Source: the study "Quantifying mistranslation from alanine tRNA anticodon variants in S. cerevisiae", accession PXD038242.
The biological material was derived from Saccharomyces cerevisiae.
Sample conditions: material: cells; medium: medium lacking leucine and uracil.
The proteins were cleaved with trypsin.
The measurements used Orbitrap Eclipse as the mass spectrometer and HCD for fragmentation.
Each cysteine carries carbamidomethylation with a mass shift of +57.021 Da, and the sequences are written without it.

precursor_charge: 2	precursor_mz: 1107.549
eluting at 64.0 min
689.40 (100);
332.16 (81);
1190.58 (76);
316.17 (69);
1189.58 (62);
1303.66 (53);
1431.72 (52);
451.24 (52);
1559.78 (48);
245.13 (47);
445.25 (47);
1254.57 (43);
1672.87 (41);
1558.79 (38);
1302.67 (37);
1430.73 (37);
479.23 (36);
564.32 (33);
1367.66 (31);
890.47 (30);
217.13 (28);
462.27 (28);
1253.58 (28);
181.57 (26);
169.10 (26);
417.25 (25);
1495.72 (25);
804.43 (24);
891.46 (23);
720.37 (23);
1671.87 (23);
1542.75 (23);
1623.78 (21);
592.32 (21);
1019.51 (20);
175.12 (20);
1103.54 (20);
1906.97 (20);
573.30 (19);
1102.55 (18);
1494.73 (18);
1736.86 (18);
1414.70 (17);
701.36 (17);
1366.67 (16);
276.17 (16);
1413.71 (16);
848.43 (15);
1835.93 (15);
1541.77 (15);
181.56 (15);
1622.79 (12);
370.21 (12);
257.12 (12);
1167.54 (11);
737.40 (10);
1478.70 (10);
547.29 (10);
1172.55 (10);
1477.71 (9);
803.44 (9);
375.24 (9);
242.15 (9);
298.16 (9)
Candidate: FPAYLQQLSM[Oxidation]ESNGK[Acetyl]SVTR
Reliability: near certain, 99%
Mods: oxidation on M10 and acetylation on K15
Elemental formula: C96H152N26O32S
Share of listed intensity explained: 73%
Cleavages seen: 15 of 18
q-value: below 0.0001
Source protein: Glucose-6-phosphate isomerase (PGI1, P12709)
Precursor neutral mass: 2213.083 Da
Explained peaks: 175.12 [y1], 217.13 [a2], 245.13 [b2], 276.17 [y2], 298.16 [b3-H2O], 316.17 [b3], 332.16 [internal PAY], 370.21 [internal LQQ], 375.24 [y3], 445.25 [y4-NH3], 451.24 [a4], 462.27 [y4], 479.23 [b4], 564.32 [a5], 573.30 [internal PAYLQ], 592.32 [b5], 689.40 [y6], 701.36 [internal PAYLQQ], 720.37 [b6], 803.44 [y7], 848.43 [b7], 890.47 [y8], 1019.51 [y9], 1102.55 [y10-CH4SO], 1103.54 [y10-CH4SO+i], 1189.58 [y11-CH4SO], 1253.58 [y11], 1302.67 [y12-CH4SO], 1303.66 [y12-CH4SO+i], 1366.67 [y12], 1430.73 [y13-CH4SO], 1431.72 [y13-CH4SO+i], 1477.71 [y13-NH3], 1478.70 [y13-NH3+i], 1494.73 [y13], 1495.72 [y13+i], 1558.79 [y14-CH4SO], 1559.78 [y14-CH4SO+i], 1622.79 [y14], 1623.78 [y14+i], 1671.87 [y15-CH4SO], 1672.87 [y15-CH4SO+i]